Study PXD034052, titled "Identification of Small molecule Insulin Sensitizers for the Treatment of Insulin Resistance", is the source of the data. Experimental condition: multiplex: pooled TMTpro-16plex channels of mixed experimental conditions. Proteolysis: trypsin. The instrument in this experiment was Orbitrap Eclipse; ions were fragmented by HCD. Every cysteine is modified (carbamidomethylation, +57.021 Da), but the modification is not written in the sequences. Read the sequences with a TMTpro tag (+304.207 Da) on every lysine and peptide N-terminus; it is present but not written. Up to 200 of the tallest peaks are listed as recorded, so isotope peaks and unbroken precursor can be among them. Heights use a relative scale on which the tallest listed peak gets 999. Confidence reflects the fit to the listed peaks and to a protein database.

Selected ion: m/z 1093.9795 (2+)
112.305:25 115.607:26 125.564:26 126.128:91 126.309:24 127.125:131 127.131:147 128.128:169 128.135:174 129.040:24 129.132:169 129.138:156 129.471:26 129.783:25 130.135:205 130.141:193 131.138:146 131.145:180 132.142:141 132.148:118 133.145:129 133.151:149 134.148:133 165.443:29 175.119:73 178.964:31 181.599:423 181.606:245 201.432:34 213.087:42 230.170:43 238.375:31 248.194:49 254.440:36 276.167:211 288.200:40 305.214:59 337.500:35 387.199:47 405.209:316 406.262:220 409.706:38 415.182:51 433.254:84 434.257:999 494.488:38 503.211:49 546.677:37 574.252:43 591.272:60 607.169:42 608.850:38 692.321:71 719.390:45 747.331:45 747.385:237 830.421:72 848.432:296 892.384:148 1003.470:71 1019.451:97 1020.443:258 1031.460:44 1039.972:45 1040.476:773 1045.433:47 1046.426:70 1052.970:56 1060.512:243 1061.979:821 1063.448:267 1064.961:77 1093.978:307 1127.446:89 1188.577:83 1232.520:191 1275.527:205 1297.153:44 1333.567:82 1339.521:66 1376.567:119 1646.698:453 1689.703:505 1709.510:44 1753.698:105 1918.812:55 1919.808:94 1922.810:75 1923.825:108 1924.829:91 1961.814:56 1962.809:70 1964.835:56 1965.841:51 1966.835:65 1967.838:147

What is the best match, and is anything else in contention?
EPSETPDQCM[Oxidation]TADETR - 0.99

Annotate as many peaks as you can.
126.128 -> reporter ion | 127.125 -> reporter ion | 127.131 -> reporter ion | 128.128 -> reporter ion | 128.135 -> reporter ion | 129.132 -> reporter ion | 129.138 -> reporter ion | 130.135 -> reporter ion | 130.141 -> reporter ion | 131.138 -> reporter ion | 131.145 -> reporter ion | 132.142 -> reporter ion | 132.148 -> reporter ion | 133.145 -> reporter ion | 133.151 -> reporter ion | 134.148 -> reporter ion | 175.119 -> y1 | 276.167 -> y2 | 305.214 -> whole tag | 387.199 -> y3-H2O | 405.209 -> y3 | 406.262 -> a1 | 415.182 -> PSET internal | 434.257 -> b1 | 503.211 -> y4-NH3 | 574.252 -> y5-NH3 | 591.272 -> y5 | 692.321 -> y6 | 719.390 -> a4 | 747.385 -> b4 | 830.421 -> b5-H2O | 848.432 -> b5 | 1060.512 -> b7 | 1061.979 -> p-CH4SO++ | 1063.448 -> y9-CH4SO | 1093.978 -> p++ | 1127.446 -> y9 | 1188.577 -> b8 | 1275.527 -> y11-CH4SO | 1339.521 -> y11 | 1376.567 -> y12-CH4SO | 1689.703 -> y15-CH4SO | 1753.698 -> y15

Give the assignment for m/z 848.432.
The peak at m/z 848.432 is the ion b5, which here means the first 5 residues (EPSET), charge 1+.

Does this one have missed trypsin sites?
None present.